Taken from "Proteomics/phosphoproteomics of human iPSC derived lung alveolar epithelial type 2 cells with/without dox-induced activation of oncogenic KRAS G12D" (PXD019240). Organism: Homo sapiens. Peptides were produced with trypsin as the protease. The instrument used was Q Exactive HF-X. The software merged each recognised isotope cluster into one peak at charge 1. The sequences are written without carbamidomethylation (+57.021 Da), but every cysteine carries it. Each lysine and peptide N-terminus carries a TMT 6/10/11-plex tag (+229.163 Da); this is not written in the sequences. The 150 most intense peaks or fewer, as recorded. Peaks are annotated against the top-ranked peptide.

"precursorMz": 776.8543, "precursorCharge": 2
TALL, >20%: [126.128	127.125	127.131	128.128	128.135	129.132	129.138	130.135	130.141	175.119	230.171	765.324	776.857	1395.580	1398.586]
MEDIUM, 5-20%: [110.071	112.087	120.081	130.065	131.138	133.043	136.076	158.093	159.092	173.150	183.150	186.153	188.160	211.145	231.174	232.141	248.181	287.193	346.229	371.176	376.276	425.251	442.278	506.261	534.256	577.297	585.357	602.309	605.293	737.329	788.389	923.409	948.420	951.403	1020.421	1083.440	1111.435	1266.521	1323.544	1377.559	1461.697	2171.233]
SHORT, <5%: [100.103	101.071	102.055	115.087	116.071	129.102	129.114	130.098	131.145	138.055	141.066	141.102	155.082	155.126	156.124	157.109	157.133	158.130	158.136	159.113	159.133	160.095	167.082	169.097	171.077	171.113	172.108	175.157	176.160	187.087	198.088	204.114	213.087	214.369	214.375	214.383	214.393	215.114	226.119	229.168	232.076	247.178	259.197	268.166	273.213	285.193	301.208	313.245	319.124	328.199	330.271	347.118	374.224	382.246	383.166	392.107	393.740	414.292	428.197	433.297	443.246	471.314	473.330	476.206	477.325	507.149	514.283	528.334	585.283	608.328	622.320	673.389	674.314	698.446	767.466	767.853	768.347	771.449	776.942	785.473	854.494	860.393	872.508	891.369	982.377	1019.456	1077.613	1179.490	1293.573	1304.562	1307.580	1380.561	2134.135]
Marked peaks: 112.087 imm. R-NH3; 126.128 tag reporter; 127.125 tag reporter; 127.131 tag reporter; 128.128 tag reporter; 128.135 tag reporter; 129.114 imm. R; 129.132 tag reporter; 129.138 tag reporter; 130.135 tag reporter; 130.141 tag reporter; 131.138 tag reporter; 131.145 tag reporter; 133.043 imm. C(cam); 157.109 y1-H2O; 158.093 y1-NH3; 159.092 imm. W; 160.095 imm. W isotope; 175.119 y1; 215.114 y2-NH3; 230.171 cleaved tag; 231.174 cleaved tag isotope; 232.141 y2; 259.197 a1; 268.166 internal PLG; 287.193 b1; 328.199 y3-NH3; 346.229 a2; 371.176 internal CPL; 374.224 b2; 392.107 internal CAC; 425.251 y4-NH3; 428.197 internal CPLG; 442.278 y4; 506.261 a3; 507.149 internal CWC; 534.256 b3; 577.297 a4; 585.283 y5-NH3; 602.309 y5; 605.293 b4; 737.329 a5; 765.324 b5; 767.853 precursor-H2O²⁺; 768.347 precursor-H2O²⁺ isotope; 776.857 precursor²⁺; 788.389 y6; 923.409 a6; 948.420 y7; 951.403 b6; 1019.456 y8; 1083.440 a7; 1111.435 b7; 1179.490 y9; 1266.521 y10
Top hit: GSCACWCPLGR
Estimated confidence: confident
Mods: only the fixed ones
Calculated monoisotopic mass: 1551.6948 Da
Intensity explained: 75%
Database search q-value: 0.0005
Protein: Protein unc-13 homolog B (UNC13B, O14795)
Residues: 1540-1550
Taxon: Homo sapiens
Measured neutral mass: 1551.694 Da